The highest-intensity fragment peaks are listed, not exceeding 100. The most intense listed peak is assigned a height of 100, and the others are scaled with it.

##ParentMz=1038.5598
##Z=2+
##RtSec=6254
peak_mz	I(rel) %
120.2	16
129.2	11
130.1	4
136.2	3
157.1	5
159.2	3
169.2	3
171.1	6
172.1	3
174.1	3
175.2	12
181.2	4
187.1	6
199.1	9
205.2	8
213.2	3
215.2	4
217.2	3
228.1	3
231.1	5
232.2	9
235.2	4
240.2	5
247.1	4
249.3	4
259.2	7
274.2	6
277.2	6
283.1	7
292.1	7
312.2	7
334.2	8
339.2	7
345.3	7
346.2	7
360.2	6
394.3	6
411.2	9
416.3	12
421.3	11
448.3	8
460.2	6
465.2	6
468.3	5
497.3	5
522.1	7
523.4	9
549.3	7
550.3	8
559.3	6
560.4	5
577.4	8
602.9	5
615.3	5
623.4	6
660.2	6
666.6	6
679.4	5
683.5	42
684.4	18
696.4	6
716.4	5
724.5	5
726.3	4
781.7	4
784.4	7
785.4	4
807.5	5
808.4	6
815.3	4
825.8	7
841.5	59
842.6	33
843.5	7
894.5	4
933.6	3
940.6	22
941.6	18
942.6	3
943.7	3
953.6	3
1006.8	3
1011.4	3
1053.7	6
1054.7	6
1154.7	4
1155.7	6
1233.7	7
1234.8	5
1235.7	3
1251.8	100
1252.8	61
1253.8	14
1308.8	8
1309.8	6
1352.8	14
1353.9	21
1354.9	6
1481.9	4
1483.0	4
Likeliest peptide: GVFSGFETPTLVGTPGLALGR - probable, 95%
PTMs: none; Error: -0.0 ppm; Backbone bonds with an ion: 14 of 20; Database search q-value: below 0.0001; Observed mass: 2075.105 Da; Order not fixed by the main ion series: G1-G5, P15-L17
Identified fragments: 120.2 imm(F); 129.2 a2; 175.2 y1; 215.2 y2-NH3; 232.2 y2; 345.3 y3; 416.3 y4; 448.3 b5; 577.4 b6-H2O; 683.5 y7; 684.4 y7 isotope; 696.4 a7; 724.5 b7; 784.4 y8; 785.4 y8 isotope; 807.5 b8-H2O; 841.5 y9; 842.6 y9 isotope; 894.5 a9; 940.6 y10; 1053.7 y11; 1154.7 y12; 1233.7 y13-H2O; 1251.8 y13; 1252.8 y13 isotope; 1352.8 y14; 1481.9 y15; 1483.0 y15 isotope

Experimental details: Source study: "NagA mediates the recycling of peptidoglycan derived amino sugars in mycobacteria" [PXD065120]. The sample analysed here came from Mycolicibacterium smegmatis. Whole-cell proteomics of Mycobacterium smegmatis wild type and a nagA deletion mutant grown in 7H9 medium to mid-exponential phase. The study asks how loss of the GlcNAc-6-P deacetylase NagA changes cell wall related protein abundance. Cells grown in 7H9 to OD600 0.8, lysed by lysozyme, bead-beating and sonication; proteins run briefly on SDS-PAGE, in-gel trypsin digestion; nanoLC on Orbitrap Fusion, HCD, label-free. Recorded for this sample: material: whole cells; medium: Middlebrook 7H9; time: mid-exponential phase (OD600 0.8); genotype: wild type. The protease used was trypsin. Note that the instrument was Orbitrap Fusion. MS2 resolution: low (0.5 m/z tolerance).